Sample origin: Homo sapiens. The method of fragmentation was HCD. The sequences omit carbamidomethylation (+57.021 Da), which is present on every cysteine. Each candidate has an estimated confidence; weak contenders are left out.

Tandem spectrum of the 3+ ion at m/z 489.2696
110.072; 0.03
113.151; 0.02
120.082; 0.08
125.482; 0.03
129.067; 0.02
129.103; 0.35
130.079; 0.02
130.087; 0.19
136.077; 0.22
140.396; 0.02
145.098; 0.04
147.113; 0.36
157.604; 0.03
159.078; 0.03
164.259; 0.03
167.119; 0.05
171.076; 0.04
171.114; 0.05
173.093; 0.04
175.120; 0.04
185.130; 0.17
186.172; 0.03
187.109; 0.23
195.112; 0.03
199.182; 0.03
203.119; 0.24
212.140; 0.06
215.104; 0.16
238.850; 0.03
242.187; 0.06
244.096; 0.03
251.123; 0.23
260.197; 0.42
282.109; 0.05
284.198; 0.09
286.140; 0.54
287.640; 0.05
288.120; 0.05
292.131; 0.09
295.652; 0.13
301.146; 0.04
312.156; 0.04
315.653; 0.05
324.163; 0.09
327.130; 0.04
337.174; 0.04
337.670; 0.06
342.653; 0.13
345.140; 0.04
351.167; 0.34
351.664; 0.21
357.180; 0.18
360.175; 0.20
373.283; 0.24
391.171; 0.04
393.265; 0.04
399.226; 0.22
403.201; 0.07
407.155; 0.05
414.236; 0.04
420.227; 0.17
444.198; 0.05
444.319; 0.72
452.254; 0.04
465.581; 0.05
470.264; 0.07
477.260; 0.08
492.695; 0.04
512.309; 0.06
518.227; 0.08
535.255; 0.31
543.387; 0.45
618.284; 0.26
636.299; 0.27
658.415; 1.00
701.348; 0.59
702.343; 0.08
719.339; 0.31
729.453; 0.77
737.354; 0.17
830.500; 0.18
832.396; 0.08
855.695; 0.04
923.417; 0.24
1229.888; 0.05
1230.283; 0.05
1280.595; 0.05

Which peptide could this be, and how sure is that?
KYQDTTADVALLK, 99%

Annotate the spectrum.
147.113 → y_1
260.197 → y_2
373.283 → y_3
444.319 → y_4
543.387 → y_5
658.415 → y_6
729.453 → y_7
830.500 → y_8
420.227 → b_3
535.255 → b_4
636.299 → b_5
737.354 → b_6
923.417 → b_8
129.103 → y_1-H2O
130.087 → y_1-NH3
242.187 → y_2-H2O
403.201 → b_3-NH3
518.227 → b_4-NH3
618.284 → b_5-H2O
719.339 → b_6-H2O
360.175 → b_6-H2O^2
145.098 → int(TA-CO)
171.114 → int(VA)
173.093 → int(TA)
185.130 → int(AL)
187.109 → int(DV-CO)
215.104 → int(DV)
244.096 → int(QD)
284.198 → int(VAL)
286.140 → int(ADV)
288.120 → int(TAD)
292.131 → int(YQ)
327.130 → int(QDT-H2O)
345.140 → int(QDT)
357.180 → int(ADVA)
399.226 → int(DVAL)
407.155 → int(YQD)
136.077 → immonium Y

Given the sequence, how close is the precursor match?
A theoretical m/z of 489.2681 puts the error at +3.1 ppm.

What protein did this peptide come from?
Serine protease 48 (PRSS48, Q7RTY5), residues 107 to 119.

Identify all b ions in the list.
b3, b4, b5, b6 and b8.